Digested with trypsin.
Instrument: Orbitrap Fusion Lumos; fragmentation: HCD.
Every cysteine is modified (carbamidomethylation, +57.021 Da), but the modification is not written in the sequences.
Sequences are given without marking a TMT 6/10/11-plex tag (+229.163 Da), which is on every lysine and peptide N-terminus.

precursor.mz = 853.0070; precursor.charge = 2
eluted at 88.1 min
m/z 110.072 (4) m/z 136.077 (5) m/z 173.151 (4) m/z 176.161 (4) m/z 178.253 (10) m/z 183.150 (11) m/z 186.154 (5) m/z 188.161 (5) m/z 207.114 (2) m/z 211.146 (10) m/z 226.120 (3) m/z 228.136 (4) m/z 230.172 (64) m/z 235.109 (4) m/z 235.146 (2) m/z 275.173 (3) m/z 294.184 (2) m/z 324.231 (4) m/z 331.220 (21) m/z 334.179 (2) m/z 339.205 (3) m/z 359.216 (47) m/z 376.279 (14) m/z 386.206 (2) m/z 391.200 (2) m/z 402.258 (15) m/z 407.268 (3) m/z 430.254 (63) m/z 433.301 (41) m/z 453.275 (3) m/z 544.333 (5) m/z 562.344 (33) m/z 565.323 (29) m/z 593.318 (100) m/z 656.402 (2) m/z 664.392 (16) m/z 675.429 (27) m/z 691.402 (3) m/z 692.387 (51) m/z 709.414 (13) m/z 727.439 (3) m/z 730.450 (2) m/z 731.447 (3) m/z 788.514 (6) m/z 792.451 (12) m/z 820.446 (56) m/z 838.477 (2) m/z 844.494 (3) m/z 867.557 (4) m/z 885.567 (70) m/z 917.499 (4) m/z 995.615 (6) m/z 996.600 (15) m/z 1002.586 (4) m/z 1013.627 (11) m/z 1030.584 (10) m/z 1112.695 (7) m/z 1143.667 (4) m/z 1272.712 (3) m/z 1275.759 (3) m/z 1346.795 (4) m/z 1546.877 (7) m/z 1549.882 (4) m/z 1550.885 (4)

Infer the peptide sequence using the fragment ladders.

At charge 2+, a precursor m/z of 853.0070 gives a neutral mass of 1703.999 Da.

y series, read from the C-terminus, beginning at water plus a proton (19.018):
y1 376.279: +357.261 = K(+229.16)
y2 433.301: +57.022 = G
y3 562.344: +129.043 = E
y4 675.429: +113.085 = L/I
y5 788.514: +113.085 = L/I
y6 885.567: +97.053 = P
y7 1013.627: +128.060 = Q
y8 1112.695: +99.068 = V
y9 1275.759: +163.064 = Y
y10 1346.795: +71.036 = A
Final y -> MH+: 358.21 = E with the terminal +229.16

b ions: N-terminus first, starting mass one proton (1.007):
b1 359.216: +358.209 = E with the terminal +229.16
b2 430.254: +71.038 = A
b3 593.318: +163.064 = Y
b4 692.387: +99.069 = V
b5 820.446: +128.059 = Q
b6 917.499: +97.053 = P
b7 1030.584: +113.085 = L/I
b8 1143.667: +113.083 = L/I
b9 1272.712: +129.045 = E
From: last b ion; to: whole peptide (MH+ - H2O); difference: 414.28 = tentatively G + K(+229.16), order unknown

Spectrum assigned to EAYVQPIIEGK (calc. 1703.986 Da). Note that the steps do not separate L from I.

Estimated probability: 0.99
Fragment matches: b3 at 593.318, y6 at 885.567, tag ion at 230.172, b2 at 430.254, b5 at 820.446, b4 at 692.387, b1 at 359.216, y2 at 433.301, y3 at 562.344, a3 at 565.323, y4 at 675.429, a1 at 331.220, a4 at 664.392, y7-17 at 996.600, a2 at 402.258, y1 at 376.279, a5 at 792.451, y7 at 1013.627, internal PI-28 at 183.150, b7 at 1030.584, internal PI at 211.146, y8 at 1112.695, y7-18 at 995.615, y5 at 788.514, Y immonium at 136.077, y3-18 at 544.333, a7 at 1002.586, y10 at 1346.795, y6-18 at 867.557, b6 at 917.499, internal PII at 324.231, b8 at 1143.667, internal VQ at 228.136, internal AY at 235.109, internal PIIE at 453.275, b9 at 1272.712, internal QPI at 339.205, internal QP at 226.120, y9 at 1275.759, parent-17(2+) at 844.494, internal AY-28 at 207.114, internal AYV at 334.179, internal YVQ at 391.200